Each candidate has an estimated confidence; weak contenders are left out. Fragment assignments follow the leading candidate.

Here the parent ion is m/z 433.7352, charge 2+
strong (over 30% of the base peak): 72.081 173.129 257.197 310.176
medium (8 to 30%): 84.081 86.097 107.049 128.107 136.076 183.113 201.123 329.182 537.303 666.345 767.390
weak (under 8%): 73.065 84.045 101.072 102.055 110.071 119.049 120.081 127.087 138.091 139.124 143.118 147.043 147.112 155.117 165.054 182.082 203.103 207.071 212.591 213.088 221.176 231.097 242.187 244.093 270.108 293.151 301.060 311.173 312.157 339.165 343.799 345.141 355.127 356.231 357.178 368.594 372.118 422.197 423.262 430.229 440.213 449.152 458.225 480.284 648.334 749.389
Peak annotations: 182.082: y1, 310.176: y2, 423.262: y3, 480.284: y4, 537.303: y5, 666.345: y6, 767.390: y7, 201.123: b2, 293.151: y2-NH3, 648.334: y6-H2O, 749.389: y7-H2O, 183.113: b2-H2O, 312.157: b3-H2O, 173.129: a2, 203.103: internal TE-CO, 213.088: internal TE-H2O, 231.097: internal TE, 242.187: internal IK, 244.093: internal EGG, 345.141: internal TEGG, 356.231: internal GGIK, 357.178: internal EGGI, 72.081: imm. V, 84.045: imm. E-H2O, 84.081: imm. K-NH3, 86.097: imm. L/I, 102.055: imm. E, 136.076: imm. Y
Hits:
  VTEGGIKY (confidence 0.99)
Molecular formula: C39H63N9O13
Mass error: +1.5 ppm
Intensity explained: 68%
Bonds covered: 7 of 7
Protein match: DNA-directed RNA polymerase II subunit RPB1 (POLR2A, P24928)
Location: 36-43
Species: Homo sapiens
Precursor neutral mass: 865.456 Da

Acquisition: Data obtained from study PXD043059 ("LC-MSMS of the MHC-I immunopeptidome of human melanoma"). The sample was obtained from Homo sapiens. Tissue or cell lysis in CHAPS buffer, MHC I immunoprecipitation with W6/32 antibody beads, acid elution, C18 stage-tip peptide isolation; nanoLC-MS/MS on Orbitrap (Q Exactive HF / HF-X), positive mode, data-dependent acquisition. The sample: extract: MHC class I immunoprecipitated peptides. The workflow contained no protease digestion step.